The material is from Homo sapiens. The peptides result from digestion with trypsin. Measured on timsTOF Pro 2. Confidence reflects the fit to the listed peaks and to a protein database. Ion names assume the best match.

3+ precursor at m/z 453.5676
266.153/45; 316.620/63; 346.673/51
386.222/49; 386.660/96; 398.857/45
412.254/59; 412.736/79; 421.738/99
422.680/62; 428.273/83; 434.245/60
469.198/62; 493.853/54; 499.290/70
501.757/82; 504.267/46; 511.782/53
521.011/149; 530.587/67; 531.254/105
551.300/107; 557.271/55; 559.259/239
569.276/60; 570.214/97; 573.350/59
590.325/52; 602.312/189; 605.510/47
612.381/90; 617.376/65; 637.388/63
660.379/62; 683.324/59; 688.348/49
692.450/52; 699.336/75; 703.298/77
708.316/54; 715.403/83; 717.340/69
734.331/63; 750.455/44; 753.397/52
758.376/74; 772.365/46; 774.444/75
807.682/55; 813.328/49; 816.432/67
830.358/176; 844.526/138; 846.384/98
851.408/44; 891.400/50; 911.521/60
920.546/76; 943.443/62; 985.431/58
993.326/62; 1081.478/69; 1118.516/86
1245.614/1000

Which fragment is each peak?
y4(2+) 266.153; y8(2+) 501.757; y9(2+) 559.259; y5 602.312; y6-H2O 699.336; y6 717.340; y7 846.384; b8 943.443; y10 1245.614

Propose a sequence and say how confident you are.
{"LKDREDADIQR": "almost certain"}

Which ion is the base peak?
The peak at m/z 1245.614 belongs to y10, i.e. the last 10 residues (KDREDADIQR), charge 1+.